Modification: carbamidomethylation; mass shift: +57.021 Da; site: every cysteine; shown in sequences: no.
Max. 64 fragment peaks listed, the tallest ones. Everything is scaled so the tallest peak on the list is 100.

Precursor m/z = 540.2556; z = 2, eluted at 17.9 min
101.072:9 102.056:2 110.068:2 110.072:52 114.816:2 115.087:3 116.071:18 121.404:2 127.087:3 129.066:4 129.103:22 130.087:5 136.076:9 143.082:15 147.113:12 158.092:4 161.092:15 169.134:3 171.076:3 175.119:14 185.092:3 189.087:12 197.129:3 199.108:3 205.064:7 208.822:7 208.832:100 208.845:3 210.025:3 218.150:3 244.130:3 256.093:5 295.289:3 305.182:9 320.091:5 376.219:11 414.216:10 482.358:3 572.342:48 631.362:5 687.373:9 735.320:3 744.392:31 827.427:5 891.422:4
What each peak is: y1 = 147.113, y2 = 218.150, y3 = 305.182, y4 = 376.219, y6 = 572.342, y7 = 687.373, y8 = 744.392, y9 = 891.422, b2 = 189.087, y1-H2O = 129.103, y1-NH3 = 130.087, y9-CH4SO = 827.427, b2-H2O = 171.076, a2 = 161.092, M[Oxidation]GD internal = 320.091
Top candidate: STM[Oxidation]GDPVASAK (confidence 99%)
Theoretical neutral mass: 1078.4965 Da | Mass error: +0.2 ppm | Backbone bonds with an ion: 8 of 10 | Order not shown by the fragments: S1-T2, P6-V7

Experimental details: The sample material stems from Macrostomum lignano. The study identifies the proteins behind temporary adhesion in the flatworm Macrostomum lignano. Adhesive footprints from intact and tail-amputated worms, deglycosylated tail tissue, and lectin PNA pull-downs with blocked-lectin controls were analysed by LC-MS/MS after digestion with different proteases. Experimental condition: strain: DV1; material: tail tissue; extract: deglycosylated. Digested with trypsin. The mass spectrometer used was Q Exactive, with HCD as the fragmentation method.